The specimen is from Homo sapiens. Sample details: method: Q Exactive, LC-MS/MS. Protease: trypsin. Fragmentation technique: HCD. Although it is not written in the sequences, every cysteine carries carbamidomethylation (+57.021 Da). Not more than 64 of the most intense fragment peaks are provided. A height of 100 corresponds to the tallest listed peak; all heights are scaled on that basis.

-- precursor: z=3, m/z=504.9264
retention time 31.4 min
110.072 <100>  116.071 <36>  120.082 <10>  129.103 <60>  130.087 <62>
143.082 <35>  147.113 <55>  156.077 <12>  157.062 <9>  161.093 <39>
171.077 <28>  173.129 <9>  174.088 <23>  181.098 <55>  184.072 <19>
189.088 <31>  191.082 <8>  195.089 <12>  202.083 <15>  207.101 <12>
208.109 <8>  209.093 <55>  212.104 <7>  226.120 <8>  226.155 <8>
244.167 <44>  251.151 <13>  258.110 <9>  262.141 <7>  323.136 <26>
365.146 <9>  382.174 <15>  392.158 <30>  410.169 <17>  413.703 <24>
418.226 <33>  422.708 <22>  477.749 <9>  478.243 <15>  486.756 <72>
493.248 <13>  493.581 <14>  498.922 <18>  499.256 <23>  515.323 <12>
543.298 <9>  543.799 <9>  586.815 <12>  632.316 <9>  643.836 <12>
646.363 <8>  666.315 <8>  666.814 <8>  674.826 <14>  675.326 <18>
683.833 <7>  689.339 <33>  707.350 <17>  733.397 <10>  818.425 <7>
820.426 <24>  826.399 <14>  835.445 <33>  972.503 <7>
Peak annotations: 110.072 = imm. H, 120.082 = imm. F, 129.103 = y1-18, 130.087 = y1-17, 147.113 = y1, 174.088 = internal NS-28, 184.072 = internal NS-18, 195.089 = internal HG, 202.083 = internal NS, 209.093 = b2-18, 212.104 = internal PN, 251.151 = internal LH, 262.141 = y2, 323.136 = b3-18, 410.169 = b4-18, 418.226 = y8^2, 477.749 = y9-18^2, 478.243 = y9-17^2, 486.756 = y9^2, 498.922 = parent-18^3, 499.256 = parent-18^3 13C, 543.298 = y10^2, 543.799 = y10^2 13C, 586.815 = y11^2, 643.836 = y12^2, 674.826 = b13-18^2, 675.326 = b13-18^2 13C, 683.833 = b13^2, 818.425 = y8-17, 835.445 = y8, 972.503 = y9
Proposed sequence: EPNSLHGGVRGFDK (prob. 99%)
Mods: none
Calculated mass: 1511.7481 Da
Intensity explained: 56%
Source protein: Galactose mutarotase (GALM, Q96C23)
Protein positions: 102-115
Taxon: Homo sapiens
Residues the ladder does not order: E1-P2, G7-F12
Apparently also in the isolation window: STSSMGTLPK/2 at m/z 504.76, with 189.088 = b2, 244.167 = y2, 515.323 = y5, 646.363 = y6, 733.397 = y7, 820.426 = y8